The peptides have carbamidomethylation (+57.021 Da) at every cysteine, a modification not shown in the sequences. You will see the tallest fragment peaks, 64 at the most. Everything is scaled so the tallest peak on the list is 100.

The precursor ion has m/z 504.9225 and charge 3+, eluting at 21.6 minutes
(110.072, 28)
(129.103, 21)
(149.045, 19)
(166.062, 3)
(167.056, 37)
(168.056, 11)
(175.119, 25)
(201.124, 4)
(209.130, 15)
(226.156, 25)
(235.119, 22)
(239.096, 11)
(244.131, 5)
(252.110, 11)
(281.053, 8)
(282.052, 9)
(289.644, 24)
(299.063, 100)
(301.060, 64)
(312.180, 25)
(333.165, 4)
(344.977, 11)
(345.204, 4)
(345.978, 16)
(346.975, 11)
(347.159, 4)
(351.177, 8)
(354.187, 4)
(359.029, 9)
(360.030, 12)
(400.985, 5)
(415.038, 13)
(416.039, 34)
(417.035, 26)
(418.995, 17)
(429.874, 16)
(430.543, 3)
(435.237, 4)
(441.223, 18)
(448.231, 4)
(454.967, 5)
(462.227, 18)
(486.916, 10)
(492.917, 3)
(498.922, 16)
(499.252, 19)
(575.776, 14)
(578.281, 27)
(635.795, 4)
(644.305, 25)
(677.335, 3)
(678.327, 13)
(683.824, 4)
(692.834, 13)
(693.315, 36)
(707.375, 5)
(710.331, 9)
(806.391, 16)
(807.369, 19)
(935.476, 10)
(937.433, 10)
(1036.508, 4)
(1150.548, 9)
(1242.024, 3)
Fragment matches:
175.12  y1
312.18  y2
441.22  y3
578.28  y4
289.64  y4 2+
693.32  y5
347.16  y5 2+
806.39  y6
937.43  y7
1036.51  y8
1150.55  y9
575.78  y9 2+
644.31  y10 2+
429.87  y10 3+
692.83  y11 2+
462.23  y11 3+
226.16  b2
707.38  b6
354.19  b6 2+
935.48  b8
635.80  y10-NH3 2+
683.82  y11-H2O 2+
209.13  b2-NH3
345.20  b3-H2O
498.92  prec-H2O 3+
499.25  prec-NH3 3+
351.18  internal-HNV
448.23  internal-PHNV
110.07  imm. H
Peptide matches: {"KPHNVMIDHEHR": "99%"}
PTMs: none | Calculated mass: 1511.7416 Da | Bond coverage: 11 of 11

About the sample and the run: The biological material was derived from Homo sapiens. Peptides were fragmented with HCD.